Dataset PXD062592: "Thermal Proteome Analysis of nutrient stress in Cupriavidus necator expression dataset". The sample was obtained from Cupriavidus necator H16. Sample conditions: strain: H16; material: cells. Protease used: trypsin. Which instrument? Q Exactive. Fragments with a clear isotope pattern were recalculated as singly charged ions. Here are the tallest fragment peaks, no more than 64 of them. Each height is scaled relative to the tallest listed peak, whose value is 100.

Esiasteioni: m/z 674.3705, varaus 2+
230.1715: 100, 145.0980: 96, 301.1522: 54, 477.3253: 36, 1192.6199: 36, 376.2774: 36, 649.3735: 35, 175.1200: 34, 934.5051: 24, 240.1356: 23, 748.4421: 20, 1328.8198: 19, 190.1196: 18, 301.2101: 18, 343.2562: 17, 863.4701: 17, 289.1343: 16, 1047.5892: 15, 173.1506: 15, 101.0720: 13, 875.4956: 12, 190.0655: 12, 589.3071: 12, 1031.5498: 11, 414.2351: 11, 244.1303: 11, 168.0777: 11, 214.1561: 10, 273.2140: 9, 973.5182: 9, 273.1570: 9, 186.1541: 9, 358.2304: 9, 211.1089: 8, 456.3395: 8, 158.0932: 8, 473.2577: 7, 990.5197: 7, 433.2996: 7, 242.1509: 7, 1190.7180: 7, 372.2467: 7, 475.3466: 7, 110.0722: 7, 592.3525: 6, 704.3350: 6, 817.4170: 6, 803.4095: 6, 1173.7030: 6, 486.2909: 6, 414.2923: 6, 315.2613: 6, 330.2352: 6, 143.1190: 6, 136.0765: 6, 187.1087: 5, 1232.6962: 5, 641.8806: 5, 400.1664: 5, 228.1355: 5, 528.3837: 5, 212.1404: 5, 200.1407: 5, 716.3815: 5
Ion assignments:
| m/z | ion |
|---|---|
| 101.0720 | imm. Q |
| 158.0932 | y1-NH3 |
| 175.1200 | y1 |
| 230.1715 | whole tag |
| 330.2352 | a1 |
| 358.2304 | b1 |
| 473.2577 | b2 |
| 716.3815 | b5 |
| 803.4095 | b6 |
| 875.4956 | y9 |
| 973.5182 | b8 |
| 990.5197 | y10 |
Putative peptide: (tmt)-QDTAASLGISR
Confidence in the match: 0.90
Mods: a TMT 6/10/11-plex tag on the N-terminus
Molecular formula: C53[13C]4H99N16[15N]O20
Calculated mass: 1346.7357 Da
Bond coverage: 6 of 10
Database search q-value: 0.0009
Taxon: Cupriavidus necator